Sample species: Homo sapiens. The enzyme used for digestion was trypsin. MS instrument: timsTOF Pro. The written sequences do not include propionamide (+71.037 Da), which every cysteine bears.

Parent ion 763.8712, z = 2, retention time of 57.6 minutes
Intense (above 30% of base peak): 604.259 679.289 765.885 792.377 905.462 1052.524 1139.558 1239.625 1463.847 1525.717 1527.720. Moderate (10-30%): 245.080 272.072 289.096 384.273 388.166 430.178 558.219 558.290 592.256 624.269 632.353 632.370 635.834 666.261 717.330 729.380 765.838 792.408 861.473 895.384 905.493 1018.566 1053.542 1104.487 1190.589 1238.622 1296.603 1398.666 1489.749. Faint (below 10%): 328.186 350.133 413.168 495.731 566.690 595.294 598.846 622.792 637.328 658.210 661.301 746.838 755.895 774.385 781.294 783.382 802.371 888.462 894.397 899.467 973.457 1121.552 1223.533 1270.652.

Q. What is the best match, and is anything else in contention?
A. CNVSFLLSEDGSGK
Confidence: 99%

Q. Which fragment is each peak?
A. y_9 at 905.462 | y_11 at 1139.558 | y_7 at 679.289 | y_10 at 1052.524 | y_8 at 792.377 | b_5-H2O at 604.259 | b_3 at 388.166 | b_2 at 289.096 | b_6-H2O at 717.330 | b_2-NH3 at 272.072 | y_12 at 1238.622 | y_6 at 592.256 | y_11-H2O at 1121.552

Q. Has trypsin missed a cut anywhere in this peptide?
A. There are none.